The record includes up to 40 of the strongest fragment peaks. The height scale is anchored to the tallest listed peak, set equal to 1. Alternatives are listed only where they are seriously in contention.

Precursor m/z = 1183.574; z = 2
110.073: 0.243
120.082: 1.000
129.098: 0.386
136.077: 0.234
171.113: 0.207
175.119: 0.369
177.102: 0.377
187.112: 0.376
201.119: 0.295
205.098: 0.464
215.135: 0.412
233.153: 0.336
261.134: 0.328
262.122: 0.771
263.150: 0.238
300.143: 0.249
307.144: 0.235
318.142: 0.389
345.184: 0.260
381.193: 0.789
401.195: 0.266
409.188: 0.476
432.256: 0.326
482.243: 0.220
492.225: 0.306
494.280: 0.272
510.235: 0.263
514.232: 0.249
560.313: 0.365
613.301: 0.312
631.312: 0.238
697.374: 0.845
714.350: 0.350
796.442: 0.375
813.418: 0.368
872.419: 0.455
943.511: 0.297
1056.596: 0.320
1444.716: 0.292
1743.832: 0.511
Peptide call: GFGFITPSDGSEDLFVHQSGIR
Confidence: 85%
Also possible: GFGFTIPSDGSEDLFVHQSGIR (confidence 10%)
The order of two neighbouring residues is in doubt.
Monoisotopic mass: 2365.1339 Da; Matched intensity: 59%; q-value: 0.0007; Neutral mass: 2365.133 Da; Residues whose order the peaks leave open: G1-F2, I5-T6, P7-D9, G10-D13, S19-I21
Interpreted peaks (top candidate):
mz,ion
175.119,y(1) +R
432.256,y(4) +SGI
560.313,y(5) +Q
697.374,y(6) +H
796.442,y(7) +V
943.511,y(8) +F
1056.596,y(9) +L
1444.716,y(13)
1743.832,y(16) +PSD
872.419,y(16)++
205.098,b(2) +GF
262.122,b(3) +G
409.188,b(4) +F
714.350,y(13)-NH3++
177.102,a(2)
381.193,a(4)
171.113,internal GI
110.073,Imm-H
120.082,Imm-F

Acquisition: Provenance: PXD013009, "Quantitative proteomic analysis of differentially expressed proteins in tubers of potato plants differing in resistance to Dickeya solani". This sample is of Solanum tuberosum origin. Sample conditions: material: tuber tissue. The protease used was trypsin. Run on Q Exactive.